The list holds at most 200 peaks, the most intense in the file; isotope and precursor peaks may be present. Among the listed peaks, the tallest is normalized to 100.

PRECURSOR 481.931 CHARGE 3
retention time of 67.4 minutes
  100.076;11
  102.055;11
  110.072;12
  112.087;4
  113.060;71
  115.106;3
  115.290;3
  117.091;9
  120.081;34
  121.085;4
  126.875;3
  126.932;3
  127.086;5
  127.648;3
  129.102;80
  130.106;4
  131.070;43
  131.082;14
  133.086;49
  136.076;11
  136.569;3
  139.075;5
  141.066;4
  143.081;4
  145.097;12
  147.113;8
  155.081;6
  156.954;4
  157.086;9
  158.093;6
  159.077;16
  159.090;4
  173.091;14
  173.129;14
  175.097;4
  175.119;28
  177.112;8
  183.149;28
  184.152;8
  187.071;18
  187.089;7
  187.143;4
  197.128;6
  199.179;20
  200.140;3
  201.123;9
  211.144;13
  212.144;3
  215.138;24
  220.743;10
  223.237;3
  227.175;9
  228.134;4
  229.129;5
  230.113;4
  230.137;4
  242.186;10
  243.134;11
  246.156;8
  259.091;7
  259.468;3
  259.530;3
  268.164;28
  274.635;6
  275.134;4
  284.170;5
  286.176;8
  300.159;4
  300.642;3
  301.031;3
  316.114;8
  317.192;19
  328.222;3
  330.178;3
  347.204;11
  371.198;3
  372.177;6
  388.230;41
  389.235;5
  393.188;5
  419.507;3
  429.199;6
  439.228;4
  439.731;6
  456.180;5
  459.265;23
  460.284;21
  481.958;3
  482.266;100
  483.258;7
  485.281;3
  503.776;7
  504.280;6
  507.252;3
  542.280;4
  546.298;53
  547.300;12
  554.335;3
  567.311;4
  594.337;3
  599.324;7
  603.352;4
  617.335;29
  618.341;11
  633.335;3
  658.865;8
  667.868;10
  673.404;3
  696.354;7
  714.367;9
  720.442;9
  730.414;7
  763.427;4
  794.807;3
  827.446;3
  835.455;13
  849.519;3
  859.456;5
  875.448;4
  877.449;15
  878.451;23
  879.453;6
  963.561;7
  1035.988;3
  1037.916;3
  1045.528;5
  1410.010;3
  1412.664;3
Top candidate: ATLLGEELASAAAAR
Assignment confidence: near certain, 99%
Close rivals: -
Mods: none
Formula: C61H106N18O22
Backbone bonds with an ion: 12 of 14
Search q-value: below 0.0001
Organism: Homo sapiens
Order not shown by the fragments: A1-T2, G5-E6
Peak assignments: 102.055 is Imm-E | 112.087 is Imm-R-NH3 | 145.097 is a2 | 155.081 is b2-H2O | 158.093 is y1-NH3 | 173.091 is b2 | 175.119 is y1 | 229.129 is y2-NH3 | 230.113 is ASA internal | 230.137 is y5^2 | 246.156 is y2 | 268.164 is b3-H2O | 286.176 is b3 | 316.114 is GEE internal | 317.192 is y3 | 328.222 is TLL internal | 372.177 is EEL internal | 388.230 is y4 | 389.235 is y4 13C | 429.199 is LGEE internal | 459.265 is y5 | 546.298 is y6 | 547.300 is y6 13C | 567.311 is b6-H2O | 599.324 is y7-H2O | 617.335 is y7 | 618.341 is y7 13C | 696.354 is b7-H2O | 714.367 is b7 | 730.414 is y8 | 827.446 is b8 | 859.456 is y9 | 1045.528 is y11

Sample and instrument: The sample was taken from Homo sapiens. Sample conditions: strain: HEK293; material: cell lysate; extract: GFP-Trap affinity pull-down. The proteins had been digested by trypsin. Acquired on Q Exactive HF-X with HCD.